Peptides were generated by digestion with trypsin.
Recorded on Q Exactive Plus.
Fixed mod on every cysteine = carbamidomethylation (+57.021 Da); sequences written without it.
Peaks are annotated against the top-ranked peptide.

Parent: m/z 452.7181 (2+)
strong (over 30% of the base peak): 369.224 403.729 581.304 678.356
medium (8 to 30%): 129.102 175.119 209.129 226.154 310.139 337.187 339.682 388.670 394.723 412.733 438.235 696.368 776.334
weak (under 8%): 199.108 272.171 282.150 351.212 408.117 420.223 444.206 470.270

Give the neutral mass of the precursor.
903.422 Da; that is (m/z − 1.00728) times 2.

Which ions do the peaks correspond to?
175.119 -> y1; 209.129 -> b2-NH3; 226.154 -> b2; 272.171 -> y2; 337.187 -> b3-H2O; 339.682 -> y6-H3PO4²⁺; 351.212 -> y3-H2O; 369.224 -> y3; 388.670 -> y6²⁺; 403.729 -> precursor-H3PO4²⁺; 408.117 -> PET(ph) internal; 438.235 -> b4-H3PO4; 444.206 -> precursor-NH3²⁺; 581.304 -> y5-H3PO4; 678.356 -> y6-H3PO4; 776.334 -> y6

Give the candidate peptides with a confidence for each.
* KPET(ph)PPR	99%